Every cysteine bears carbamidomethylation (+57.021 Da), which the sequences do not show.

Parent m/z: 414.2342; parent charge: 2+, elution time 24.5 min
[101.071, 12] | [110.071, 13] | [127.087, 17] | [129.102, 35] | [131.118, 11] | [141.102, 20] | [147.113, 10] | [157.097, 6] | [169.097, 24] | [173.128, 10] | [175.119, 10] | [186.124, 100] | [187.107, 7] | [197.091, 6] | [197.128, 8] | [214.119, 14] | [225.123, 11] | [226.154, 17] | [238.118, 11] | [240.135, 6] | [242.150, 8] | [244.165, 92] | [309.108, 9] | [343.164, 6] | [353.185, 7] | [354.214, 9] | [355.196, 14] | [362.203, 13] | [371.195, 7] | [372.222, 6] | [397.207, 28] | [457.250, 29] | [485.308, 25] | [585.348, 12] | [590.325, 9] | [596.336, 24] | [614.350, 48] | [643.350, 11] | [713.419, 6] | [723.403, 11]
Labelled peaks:
ion	m/z
Imm-Q	101.07
y1-H2O	129.10
y1	147.11
a2	186.12
b2-NH3	197.09
b2	214.12
y2-H2O	226.15
LQ internal	242.15
y2	244.17
b3	343.16
ELQ-H2O internal	353.19
y3-H2O	354.21
y3-NH3	355.20
ELQ internal	371.20
y3	372.22
y4	485.31
y5-H2O	596.34
y5	614.35
y6	713.42
Proposed peptide: NVELQPK
P(correct): 0.99
PTMs: none | Chemical formula: C36H62N10O12 | Precursor mass error: -1.2 ppm | Bonds covered: 6 of 6 | Order taken from the database: none

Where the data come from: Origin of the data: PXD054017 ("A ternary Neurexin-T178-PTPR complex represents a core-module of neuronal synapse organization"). The study covers Mus musculus and Rattus norvegicus. Recorded for this sample: genotype: T178B knockdown (shRNA); treatment: affinity purification with anti-PTPRS; method: Q Exactive HF-X, HCD top25. Proteins were subjected to digestion with trypsin.